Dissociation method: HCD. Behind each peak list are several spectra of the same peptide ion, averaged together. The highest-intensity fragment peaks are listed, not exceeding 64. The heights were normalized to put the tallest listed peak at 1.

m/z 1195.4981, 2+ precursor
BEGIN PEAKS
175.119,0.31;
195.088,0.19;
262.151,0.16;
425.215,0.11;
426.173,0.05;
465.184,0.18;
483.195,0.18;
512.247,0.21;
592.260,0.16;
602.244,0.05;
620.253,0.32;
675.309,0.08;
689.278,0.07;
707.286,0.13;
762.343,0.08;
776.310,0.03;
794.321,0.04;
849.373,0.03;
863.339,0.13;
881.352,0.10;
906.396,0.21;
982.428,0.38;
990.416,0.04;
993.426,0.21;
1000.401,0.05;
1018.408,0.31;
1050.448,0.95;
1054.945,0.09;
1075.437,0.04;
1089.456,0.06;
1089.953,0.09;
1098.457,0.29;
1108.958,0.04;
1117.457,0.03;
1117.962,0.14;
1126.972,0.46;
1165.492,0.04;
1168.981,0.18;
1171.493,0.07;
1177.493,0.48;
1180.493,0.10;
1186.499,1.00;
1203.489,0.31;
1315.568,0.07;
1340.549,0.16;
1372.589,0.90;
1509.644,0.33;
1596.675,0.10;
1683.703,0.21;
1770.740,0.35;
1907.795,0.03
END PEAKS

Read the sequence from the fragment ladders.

Precursor neutral mass is 2388.982 Da (m/z 1195.4981, charge state 2+).

Reading from the C-terminal end, the y series starts at water plus a proton (19.018):
y1 175.119: +156.101 = R
y2 262.151: +87.032 = S
y3 425.215: +163.064 = Y
y4 512.247: +87.032 = S
y5 675.309: +163.062 = Y
y6 762.343: +87.034 = S
y7 849.373: +87.030 = S
y8 906.396: +57.023 = G
y9 993.426: +87.030 = S
y10 1050.448: +57.022 = G
y12 1315.568: +265.120 = maybe H + Q; order not shown
y13 1372.589: +57.021 = G
y14 1509.644: +137.055 = H
y15 1596.675: +87.031 = S
y16 1683.703: +87.028 = S
y17 1770.740: +87.037 = S
y18 1907.795: +137.055 = H
MH+ minus the last y ion: 482.19 = an unread stretch

Stepping through the b ions from the N-terminus, beginning from a proton (1.007):
b2 195.088: +194.081 = maybe G + H; order not shown
b 426.173: +231.085 = maybe C + K, or C + Q; order not shown
b 483.195: +57.022 = G
b 620.253: +137.058 = H
b 707.286: +87.033 = S
b 794.321: +87.035 = S
b 881.352: +87.031 = S
b 1018.408: +137.056 = H
b 1075.437: +57.029 = G
b 1203.489: +128.052 = Q
b 1340.549: +137.060 = H

Result: (194.081 Da)(231.085 Da)GHSSSHGQHGSGSSYSYSR, incomplete where a mass is shown.

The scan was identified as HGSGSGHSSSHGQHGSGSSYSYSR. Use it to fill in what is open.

HG weighs 194.080, for the gap of 194.081.
SGS weighs 231.086, for the gap of 231.085.
The whole peptide comes to 2388.982 Da, against 2388.982 measured.

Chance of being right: 99%
Fragment ions: 1186.499 = p-H2O 2+ | 1050.448 = y10 | 1372.589 = y13 | 1126.972 = y23 2+ | 1770.740 = y17 | 1509.644 = y14 | 620.253 = b7 | 175.119 = y1 | 1203.489 = b13 | 1018.408 = b11 | 1098.457 = y22 2+ | 512.247 = y4 | 993.426 = y9 | 906.396 = y8 | 1683.703 = y16 | 195.088 = b2 | 483.195 = b6 | 465.184 = b6-H2O | 592.260 = a7 | 262.151 = y2 | 1340.549 = b14 | 1117.962 = y23-H2O 2+ | 707.286 = b8 | 863.339 = b10-H2O | 425.215 = y3 | 1596.675 = y15 | 881.352 = b10 | 1054.945 = y21 2+ | 1089.953 = y22-NH3 2+ | 675.309 = y5 | 762.343 = y6 | 689.278 = b8-H2O | 1315.568 = y12 | 1089.456 = y22-H2O 2+ | 602.244 = b13 2+ | 426.173 = b5 | 1000.401 = b11-H2O | 990.416 = a11 | 1075.437 = b12 | 794.321 = b9 | 776.310 = b9-H2O | 849.373 = y7 | 1907.795 = y18